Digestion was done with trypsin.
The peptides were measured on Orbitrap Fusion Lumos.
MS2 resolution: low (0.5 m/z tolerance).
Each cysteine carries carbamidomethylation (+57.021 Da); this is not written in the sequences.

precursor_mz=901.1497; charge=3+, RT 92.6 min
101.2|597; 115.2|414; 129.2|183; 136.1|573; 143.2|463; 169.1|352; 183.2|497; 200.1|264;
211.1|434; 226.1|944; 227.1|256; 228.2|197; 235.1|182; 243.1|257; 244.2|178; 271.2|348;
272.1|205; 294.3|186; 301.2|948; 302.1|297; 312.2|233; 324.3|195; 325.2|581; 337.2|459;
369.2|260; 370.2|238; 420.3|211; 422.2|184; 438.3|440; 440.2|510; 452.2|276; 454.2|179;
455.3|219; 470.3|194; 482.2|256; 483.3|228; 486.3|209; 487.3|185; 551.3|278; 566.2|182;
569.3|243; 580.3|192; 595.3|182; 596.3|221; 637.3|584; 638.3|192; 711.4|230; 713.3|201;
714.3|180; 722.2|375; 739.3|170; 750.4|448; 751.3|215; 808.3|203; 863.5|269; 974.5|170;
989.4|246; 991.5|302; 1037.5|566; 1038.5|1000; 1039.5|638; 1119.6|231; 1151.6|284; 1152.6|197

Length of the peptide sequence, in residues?
Residues: 25.

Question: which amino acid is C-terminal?
Lysine, written K.

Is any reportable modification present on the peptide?
No, nothing to report.

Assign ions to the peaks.
301.2 = y3; 438.3 = y4; 566.2 = y5; 637.3 = y6; 750.4 = y7; 863.5 = y8; 991.5 = y9; 1119.6 = y10; 722.2 = y13 2+; 143.2 = b2; 271.2 = b3; 595.3 = b6; 129.2 = y1-H2O; 974.5 = y9-NH3; 115.2 = a2; 243.1 = a3; 420.3 = y4-H2O or b8 2+; 136.1 = imm Y; 638.3 = y6 isotope; 751.3 = y7 isotope

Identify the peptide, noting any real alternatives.
1. AAQPQVDEGLSYPLLQQLLAQHPGK: high, 98%